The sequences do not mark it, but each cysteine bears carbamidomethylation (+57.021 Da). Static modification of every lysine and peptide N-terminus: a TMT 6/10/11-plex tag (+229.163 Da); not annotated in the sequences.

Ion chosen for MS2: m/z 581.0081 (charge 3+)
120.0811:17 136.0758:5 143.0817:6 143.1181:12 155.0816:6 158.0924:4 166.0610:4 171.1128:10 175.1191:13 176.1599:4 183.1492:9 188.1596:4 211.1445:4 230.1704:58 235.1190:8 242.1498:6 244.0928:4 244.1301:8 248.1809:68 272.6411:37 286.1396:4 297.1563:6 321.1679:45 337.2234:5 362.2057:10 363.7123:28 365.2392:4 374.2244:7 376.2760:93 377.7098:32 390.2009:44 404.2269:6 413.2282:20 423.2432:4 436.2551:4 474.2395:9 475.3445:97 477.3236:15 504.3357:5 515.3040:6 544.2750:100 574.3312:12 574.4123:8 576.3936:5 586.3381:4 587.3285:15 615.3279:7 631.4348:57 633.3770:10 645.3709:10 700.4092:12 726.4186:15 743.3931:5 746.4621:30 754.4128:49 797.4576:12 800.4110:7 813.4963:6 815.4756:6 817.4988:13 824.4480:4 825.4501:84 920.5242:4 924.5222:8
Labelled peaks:
  143.1181 internal-AV-CO
  155.0816 internal-PG
  171.1128 internal-AV
  183.1492 internal-PL-CO
  211.1445 internal-PL
  230.1704 intact tag
  242.1498 internal-AVA
  244.0928 internal-AN(deam)G
  286.1396 internal-VAN(deam)
  362.2057 a1
  376.2760 y1
  390.2009 b1
  436.2551 internal-PGPLA
  475.3445 y2
  544.2750 b3
  574.4123 y3
  631.4348 y4
  726.4186 a5
  746.4621 y5
  754.4128 b5
  797.4576 a6
  817.4988 y6
  825.4501 b6
  924.5222 b7
Peptide call: CPGPLAVAN(deam)GVVK
Probability: 0.99
Modifications: deamidation on N9
Precursor error: +0.9 ppm
Matched intensity: 61%
Cleavages seen: 10 of 12
Species: Homo sapiens
Neutral mass: 1740.002 Da

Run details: The sample comes from Homo sapiens. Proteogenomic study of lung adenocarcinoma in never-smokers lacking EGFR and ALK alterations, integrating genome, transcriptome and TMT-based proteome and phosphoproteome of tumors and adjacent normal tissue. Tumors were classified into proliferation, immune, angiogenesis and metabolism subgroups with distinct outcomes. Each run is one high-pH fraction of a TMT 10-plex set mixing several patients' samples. Recorded for this sample: material: lung tissue; clinical group: never-smoker lung adenocarcinoma without EGFR or ALK alteration; extract: tryptic peptides, high-pH reversed-phase fraction, global proteome; fraction: 23. enzyme=trypsin. The fragmentation method was HCD, and the measurements were made on Q Exactive.